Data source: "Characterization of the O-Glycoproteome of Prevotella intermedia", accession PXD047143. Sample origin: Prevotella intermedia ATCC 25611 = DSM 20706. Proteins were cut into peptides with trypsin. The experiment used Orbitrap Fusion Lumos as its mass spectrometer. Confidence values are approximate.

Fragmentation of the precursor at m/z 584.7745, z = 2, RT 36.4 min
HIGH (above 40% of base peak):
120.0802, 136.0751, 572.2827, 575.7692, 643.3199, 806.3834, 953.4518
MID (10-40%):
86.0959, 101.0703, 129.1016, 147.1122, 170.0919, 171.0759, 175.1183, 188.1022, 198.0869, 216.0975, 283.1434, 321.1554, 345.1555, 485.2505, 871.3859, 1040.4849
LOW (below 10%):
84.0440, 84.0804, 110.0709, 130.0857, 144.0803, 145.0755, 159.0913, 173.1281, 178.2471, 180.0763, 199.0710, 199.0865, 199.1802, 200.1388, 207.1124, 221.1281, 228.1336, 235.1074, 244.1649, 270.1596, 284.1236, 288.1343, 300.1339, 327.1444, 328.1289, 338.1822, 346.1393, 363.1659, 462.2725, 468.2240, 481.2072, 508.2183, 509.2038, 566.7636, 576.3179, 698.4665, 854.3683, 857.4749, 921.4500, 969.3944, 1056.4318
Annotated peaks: 175.1183 -> y1 +R, 338.1822 -> y2 +Y, 485.2505 -> y3 +F, 572.2827 -> y4 +S, 643.3199 -> y5 +A, 806.3834 -> y6 +Y, 953.4518 -> y7 +F, 1040.4849 -> y8 +S, 216.0975 -> b2 +QS, 363.1659 -> b3 +F, 321.1554 -> y2-NH3, 468.2240 -> y3-NH3, 198.0869 -> b2-H2O, 199.0710 -> b2-NH3, 345.1555 -> b3-H2O, 346.1393 -> b3-NH3, 508.2183 -> b4-H2O, 509.2038 -> b4-NH3, 101.0703 -> a1, 188.1022 -> a2, 575.7692 -> p-H2O++, 207.1124 -> internal SF-CO, 235.1074 -> internal SF, 84.0440 -> Q-NH3 immonium, 120.0802 -> F immonium, 136.0751 -> Y immonium
ID: QSFYASFYR
Probability correct: 0.99
Alternatives: none in contention
Molecular formula: C56H73N13O15
Monoisotopic mass: 1167.5349 Da
Precursor error: -0.4 ppm
Bond coverage: 8 of 8
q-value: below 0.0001
Measured neutral mass: 1167.534 Da